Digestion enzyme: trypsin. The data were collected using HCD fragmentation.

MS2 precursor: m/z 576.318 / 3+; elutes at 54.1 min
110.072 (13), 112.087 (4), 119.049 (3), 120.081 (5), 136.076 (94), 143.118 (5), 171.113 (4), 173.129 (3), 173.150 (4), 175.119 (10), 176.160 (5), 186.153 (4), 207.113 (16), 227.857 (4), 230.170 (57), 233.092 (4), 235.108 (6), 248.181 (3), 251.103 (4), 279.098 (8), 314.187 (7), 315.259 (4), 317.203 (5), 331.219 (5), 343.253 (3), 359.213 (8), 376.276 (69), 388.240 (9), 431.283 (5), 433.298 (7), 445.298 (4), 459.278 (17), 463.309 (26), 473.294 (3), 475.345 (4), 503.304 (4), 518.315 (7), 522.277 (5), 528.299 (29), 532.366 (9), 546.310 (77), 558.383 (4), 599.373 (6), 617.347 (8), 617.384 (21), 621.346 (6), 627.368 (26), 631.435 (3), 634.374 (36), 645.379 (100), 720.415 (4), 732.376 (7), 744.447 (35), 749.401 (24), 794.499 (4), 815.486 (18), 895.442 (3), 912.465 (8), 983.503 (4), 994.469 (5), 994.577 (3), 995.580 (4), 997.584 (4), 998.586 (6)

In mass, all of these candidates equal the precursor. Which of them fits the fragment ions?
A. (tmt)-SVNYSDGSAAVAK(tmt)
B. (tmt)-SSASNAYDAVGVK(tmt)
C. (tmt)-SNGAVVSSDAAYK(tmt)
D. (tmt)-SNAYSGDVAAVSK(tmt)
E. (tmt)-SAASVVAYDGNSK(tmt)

E.

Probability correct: 0.99
Explained peaks: {"y1+": 376.276, "y2+": 463.309, "y4+": 634.374, "y5+": 749.401, "y6+": 912.465, "y7+": 983.503, "b1+": 317.203, "b2+": 388.240, "b3+": 459.278, "b4+": 546.310, "b5+": 645.379, "b6+": 744.447, "b7+": 815.486, "y2-H2O+": 445.298, "y4-NH3+": 617.347, "y5-NH3+": 732.376, "y6-NH3+": 895.442, "b4-H2O+": 528.299, "b5-H2O+": 627.368, "a3+": 431.283, "a4+": 518.315, "a5+": 617.384, "internal-VA-CO": 143.118, "internal-VA": 171.113, "internal-AY-CO": 207.113, "internal-AY": 235.108, "internal-YD-CO": 251.103, "internal-YD": 279.098, "Y immonium": 136.076, "cleaved tag": 230.170}